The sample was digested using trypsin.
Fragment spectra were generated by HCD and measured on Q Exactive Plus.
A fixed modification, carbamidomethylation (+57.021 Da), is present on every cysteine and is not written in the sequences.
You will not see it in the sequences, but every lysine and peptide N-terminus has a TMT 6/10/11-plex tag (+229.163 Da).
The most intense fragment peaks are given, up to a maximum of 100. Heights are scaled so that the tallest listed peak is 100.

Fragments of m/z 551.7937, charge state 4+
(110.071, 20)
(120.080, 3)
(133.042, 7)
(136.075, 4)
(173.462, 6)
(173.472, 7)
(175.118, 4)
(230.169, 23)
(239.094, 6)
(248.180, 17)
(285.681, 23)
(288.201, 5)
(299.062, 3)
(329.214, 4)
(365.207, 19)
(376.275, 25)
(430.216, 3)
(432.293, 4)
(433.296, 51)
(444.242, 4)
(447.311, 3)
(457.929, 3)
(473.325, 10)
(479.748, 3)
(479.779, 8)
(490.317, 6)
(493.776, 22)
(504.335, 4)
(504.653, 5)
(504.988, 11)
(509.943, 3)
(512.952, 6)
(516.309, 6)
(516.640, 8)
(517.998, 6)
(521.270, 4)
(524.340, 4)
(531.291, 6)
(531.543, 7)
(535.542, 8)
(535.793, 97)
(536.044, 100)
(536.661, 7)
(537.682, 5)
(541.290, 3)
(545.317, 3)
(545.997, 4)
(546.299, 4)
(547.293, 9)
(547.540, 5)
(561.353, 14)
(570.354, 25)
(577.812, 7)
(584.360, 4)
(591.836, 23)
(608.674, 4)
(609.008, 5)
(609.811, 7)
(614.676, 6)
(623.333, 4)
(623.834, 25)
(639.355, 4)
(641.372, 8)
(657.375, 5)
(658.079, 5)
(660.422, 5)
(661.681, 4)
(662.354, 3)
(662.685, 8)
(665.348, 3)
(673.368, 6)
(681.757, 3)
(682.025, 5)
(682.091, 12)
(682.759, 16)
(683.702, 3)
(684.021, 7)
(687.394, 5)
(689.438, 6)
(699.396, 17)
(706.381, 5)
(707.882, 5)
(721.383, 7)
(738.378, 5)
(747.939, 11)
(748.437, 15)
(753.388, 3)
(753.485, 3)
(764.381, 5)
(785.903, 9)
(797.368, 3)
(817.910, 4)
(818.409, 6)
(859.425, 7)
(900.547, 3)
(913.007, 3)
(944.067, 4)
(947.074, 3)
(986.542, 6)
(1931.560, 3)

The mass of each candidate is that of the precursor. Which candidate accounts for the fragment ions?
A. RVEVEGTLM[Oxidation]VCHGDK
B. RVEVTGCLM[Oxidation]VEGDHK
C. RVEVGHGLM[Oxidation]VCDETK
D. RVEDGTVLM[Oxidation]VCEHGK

It is D, RVEDGTVLM[Oxidation]VCEHGK. For the b and y ions, the match counts are 1 for A, 1 for B, 2 for C and 18 for D.

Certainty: very high, 99%
Fragment assignments:
- 110.071: immonium H
- 133.042: immonium C(cam)
- 230.169: tag ion
- 285.681: y3++
- 365.207: b4++
- 376.275: y1
- 430.216: y5++
- 433.296: y2
- 444.242: b6++
- 479.748: y6++
- 493.776: b7++
- 535.793: precursor-CH4SO++++
- 536.044: precursor-CH4SO++++ isotope
- 547.293: precursor-H2O++++
- 547.540: precursor-NH3++++
- 570.354: y3
- 577.812: y8-CH4SO++
- 609.811: y8++
- 623.834: b9++
- 673.368: b10++
- 699.396: y4
- 706.381: y11-CH4SO++
- 738.378: y11++
- 753.388: b11++
- 817.910: b12++
- 818.409: b12++ isotope
- 859.425: y5
- 986.542: b7